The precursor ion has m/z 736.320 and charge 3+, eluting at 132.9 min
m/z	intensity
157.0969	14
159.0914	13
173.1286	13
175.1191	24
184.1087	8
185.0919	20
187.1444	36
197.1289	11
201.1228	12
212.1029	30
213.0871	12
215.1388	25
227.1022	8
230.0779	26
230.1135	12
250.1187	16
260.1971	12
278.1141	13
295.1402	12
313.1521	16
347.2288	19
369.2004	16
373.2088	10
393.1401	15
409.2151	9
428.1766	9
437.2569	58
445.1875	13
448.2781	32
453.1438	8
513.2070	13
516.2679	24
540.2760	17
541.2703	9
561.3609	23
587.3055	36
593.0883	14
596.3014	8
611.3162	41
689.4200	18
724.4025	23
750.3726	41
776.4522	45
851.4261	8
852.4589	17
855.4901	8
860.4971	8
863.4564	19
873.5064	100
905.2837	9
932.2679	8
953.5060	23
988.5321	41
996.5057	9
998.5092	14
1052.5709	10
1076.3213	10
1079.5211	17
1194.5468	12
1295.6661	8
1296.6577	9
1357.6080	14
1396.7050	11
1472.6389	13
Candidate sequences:
#1 SSYPNWDYDSELYAFGHR (0.99)
PTMs: none | Molecular formula: C101H131N25O32 | Bonds covered: 10 of 17 | Taxon: Caenorhabditis elegans
Assignments: 159.0914 (immonium W) | 175.1191 (y1) | 369.2004 (y3) | 513.2070 (internal PNWD) | 516.2679 (y4) | 540.2760 (y9^2) | 587.3055 (y5) | 750.3726 (y6) | 863.4564 (y7) | 1079.5211 (y9) | 1194.5468 (y10) | 1357.6080 (y11) | 1472.6389 (y12)

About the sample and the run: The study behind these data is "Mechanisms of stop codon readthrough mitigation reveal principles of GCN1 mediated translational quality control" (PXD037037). Species in the dataset: Caenorhabditis elegans and Homo sapiens. Digest: trypsin. These are HCD spectra acquired on Q Exactive HF.